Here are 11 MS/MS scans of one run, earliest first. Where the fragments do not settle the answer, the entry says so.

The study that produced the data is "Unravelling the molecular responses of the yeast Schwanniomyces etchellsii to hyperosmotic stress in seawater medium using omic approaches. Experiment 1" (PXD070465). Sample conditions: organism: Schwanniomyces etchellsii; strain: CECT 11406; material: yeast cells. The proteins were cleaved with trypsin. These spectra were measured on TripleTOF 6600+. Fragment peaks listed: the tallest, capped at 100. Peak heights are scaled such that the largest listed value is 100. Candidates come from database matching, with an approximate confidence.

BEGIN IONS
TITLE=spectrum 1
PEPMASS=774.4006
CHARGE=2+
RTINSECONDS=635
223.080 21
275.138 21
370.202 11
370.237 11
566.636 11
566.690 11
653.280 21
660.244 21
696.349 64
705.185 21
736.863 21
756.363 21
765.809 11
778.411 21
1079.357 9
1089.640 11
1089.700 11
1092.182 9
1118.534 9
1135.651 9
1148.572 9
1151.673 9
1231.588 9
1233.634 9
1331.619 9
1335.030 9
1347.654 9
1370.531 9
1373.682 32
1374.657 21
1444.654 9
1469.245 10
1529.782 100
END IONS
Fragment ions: none made
Proposed sequence: unidentified

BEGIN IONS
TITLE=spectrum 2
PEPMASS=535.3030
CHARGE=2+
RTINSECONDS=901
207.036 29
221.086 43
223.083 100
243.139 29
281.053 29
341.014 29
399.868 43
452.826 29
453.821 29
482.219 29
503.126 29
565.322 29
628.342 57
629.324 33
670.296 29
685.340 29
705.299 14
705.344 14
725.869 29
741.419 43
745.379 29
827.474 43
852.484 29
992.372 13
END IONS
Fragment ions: none made
Proposed sequence: unassigned

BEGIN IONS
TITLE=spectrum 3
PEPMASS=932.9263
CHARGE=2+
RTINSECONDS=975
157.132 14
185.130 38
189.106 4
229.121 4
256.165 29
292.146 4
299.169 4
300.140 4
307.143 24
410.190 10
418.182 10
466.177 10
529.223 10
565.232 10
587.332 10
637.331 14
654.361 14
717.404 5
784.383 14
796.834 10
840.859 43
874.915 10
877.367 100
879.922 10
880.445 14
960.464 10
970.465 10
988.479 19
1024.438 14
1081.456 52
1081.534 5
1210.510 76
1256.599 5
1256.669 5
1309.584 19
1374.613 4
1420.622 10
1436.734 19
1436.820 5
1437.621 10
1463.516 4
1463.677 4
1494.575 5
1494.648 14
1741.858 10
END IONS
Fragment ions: none made
Proposed sequence: unknown
Several fragments fit a peptide of similar m/z: AIANGQVEGFPSQEEC[Carbamidomethyl]K, charge 2, m/z 932.43; its peaks: b2 at 185.13, b3 at 256.17, y2 at 307.14, y4 at 565.23, b7 at 654.36, y7 at 877.37, y8 at 1024.44, y9 at 1081.46, y10 at 1210.51, y13 at 1494.65

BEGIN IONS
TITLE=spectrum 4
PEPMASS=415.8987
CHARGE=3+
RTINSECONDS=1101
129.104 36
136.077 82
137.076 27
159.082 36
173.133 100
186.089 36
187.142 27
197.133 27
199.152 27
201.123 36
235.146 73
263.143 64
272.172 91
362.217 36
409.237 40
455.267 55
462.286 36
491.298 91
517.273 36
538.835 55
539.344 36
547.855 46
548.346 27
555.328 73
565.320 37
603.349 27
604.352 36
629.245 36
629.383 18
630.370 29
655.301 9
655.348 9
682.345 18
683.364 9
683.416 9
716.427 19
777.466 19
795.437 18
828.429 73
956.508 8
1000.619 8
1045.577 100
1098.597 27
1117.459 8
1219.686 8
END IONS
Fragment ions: y2 at 272.17, y3 at 409.24, y5 at 682.35, y6 at 795.44, y8 at 1045.58, b2 at 201.12, b8-H2O at 956.51, a2 at 173.13
Proposed sequence: SILHLSWHPR
Assignment confidence: 50%
Other candidates: none of these (50%)

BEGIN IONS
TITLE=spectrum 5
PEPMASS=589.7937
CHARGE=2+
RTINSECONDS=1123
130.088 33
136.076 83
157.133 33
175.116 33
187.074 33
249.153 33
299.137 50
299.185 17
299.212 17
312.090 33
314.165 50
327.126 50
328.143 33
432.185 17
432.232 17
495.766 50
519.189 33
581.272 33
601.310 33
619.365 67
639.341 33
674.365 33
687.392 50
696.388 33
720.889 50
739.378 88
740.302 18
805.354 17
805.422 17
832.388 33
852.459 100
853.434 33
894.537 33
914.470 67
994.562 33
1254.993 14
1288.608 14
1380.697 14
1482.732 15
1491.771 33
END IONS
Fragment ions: none made
Proposed sequence: no confident match

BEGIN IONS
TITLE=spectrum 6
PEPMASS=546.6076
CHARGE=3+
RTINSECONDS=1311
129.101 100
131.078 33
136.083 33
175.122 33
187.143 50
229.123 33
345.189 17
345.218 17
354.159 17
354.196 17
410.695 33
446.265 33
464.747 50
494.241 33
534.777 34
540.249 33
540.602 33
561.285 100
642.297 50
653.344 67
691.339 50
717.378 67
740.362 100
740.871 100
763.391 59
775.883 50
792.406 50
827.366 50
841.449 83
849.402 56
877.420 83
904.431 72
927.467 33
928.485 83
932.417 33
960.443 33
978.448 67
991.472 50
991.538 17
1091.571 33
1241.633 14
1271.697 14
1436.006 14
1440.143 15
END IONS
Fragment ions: y4 at 446.27, y5 at 561.29, y8 at 904.43, y9 at 991.47, y13 2+ at 740.36, y14 2+ at 775.88, b8 at 849.40, b9 at 978.45, y1-H2O at 129.10, b9-H2O at 960.44, precursor-H2O 3+ at 540.60
Proposed sequence: SAFKNVSDEVDDALK
Assignment confidence: 95%
Other candidates: -

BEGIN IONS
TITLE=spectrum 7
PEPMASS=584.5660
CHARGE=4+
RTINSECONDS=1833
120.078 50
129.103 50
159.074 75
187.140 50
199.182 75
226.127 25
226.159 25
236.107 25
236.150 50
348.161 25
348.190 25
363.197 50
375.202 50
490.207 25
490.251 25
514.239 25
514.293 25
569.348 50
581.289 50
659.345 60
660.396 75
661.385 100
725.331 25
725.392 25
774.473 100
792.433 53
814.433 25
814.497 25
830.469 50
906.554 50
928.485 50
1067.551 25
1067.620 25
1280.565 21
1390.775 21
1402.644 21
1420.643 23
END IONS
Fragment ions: none made
Proposed sequence: not identified

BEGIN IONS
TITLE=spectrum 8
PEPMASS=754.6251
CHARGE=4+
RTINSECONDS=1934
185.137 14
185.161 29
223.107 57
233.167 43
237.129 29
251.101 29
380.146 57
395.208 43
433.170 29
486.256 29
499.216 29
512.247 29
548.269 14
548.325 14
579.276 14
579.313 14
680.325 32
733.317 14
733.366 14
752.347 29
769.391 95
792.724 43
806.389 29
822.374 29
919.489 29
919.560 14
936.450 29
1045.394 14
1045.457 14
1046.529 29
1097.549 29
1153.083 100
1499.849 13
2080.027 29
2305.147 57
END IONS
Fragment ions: y3 at 395.21, y8 at 1046.53, y17 at 2080.03, y20 at 2305.15, y20 2+ at 1153.08, y21 3+ at 792.72, b9 at 936.45, y9-NH3 2+ at 579.28, a2 at 233.17, internal SYE at 380.15
Proposed sequence: IFSYEAPGAENLLDAHLQLWSQHYGR
Assignment confidence: 55%
Other candidates: none of these (45%)

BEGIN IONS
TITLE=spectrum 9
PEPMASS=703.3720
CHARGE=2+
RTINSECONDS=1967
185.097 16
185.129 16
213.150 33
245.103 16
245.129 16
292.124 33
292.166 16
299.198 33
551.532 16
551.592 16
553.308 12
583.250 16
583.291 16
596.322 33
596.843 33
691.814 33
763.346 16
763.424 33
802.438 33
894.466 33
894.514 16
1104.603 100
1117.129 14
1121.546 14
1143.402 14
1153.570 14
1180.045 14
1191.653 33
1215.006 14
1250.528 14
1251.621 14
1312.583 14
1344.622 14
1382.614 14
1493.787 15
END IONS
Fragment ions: y6 at 763.42, y7 at 894.47, y9 at 1104.60, y10 at 1191.65, y10 2+ at 596.32
Proposed sequence: DVSPLMFQVLEK
Assignment confidence: 60%
Other candidates: none of these (40%)

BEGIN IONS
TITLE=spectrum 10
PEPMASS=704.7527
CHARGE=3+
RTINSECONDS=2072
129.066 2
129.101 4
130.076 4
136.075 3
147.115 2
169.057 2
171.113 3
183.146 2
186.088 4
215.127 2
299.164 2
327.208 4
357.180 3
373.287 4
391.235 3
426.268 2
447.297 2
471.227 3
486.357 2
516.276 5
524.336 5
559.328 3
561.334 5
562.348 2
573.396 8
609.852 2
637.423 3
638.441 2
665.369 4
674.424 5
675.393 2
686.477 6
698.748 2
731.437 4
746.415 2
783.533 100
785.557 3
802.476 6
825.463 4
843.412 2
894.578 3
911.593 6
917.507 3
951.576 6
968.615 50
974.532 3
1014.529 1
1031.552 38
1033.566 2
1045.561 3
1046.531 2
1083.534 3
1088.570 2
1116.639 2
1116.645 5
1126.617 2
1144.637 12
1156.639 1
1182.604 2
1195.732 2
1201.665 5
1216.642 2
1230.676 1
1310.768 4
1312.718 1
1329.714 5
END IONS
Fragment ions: none made
Proposed sequence: none found

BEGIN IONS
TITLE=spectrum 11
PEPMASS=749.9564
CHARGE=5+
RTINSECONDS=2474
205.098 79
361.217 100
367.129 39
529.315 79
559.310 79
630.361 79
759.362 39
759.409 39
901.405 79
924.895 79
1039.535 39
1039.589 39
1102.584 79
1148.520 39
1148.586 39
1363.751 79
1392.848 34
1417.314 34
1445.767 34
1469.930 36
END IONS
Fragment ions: none made
Proposed sequence: not identified